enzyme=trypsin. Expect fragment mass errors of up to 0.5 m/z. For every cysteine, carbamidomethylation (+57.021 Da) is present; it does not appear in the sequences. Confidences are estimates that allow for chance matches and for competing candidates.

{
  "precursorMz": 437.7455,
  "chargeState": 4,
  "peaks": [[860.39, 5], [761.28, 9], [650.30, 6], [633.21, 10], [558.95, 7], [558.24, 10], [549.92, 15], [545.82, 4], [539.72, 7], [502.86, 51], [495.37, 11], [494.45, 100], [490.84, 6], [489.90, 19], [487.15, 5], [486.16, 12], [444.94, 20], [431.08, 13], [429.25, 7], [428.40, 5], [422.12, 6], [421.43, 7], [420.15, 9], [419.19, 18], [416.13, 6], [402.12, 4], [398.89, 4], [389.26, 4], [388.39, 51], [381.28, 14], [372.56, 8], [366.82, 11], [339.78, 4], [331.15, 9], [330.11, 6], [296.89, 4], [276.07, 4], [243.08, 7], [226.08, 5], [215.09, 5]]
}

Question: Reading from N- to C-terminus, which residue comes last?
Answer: It is arginine (R).

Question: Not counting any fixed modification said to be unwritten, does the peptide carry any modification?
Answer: No, there is none to report.

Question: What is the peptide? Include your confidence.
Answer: LEGGEFQVLPHLRPR
Chance of being right: 0.99

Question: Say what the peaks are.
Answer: y8^2 at 494.45, y13^3 at 502.86, y6^2 at 388.39, y7^2 at 444.94, b7^2 at 381.28, b8^2 at 431.08, b5 at 486.16, y9^2 at 558.24, b6 at 633.21, b7 at 761.28, b2 at 243.08, y3 at 428.40, a2 at 215.09, b8 at 860.39, y5^2 at 339.78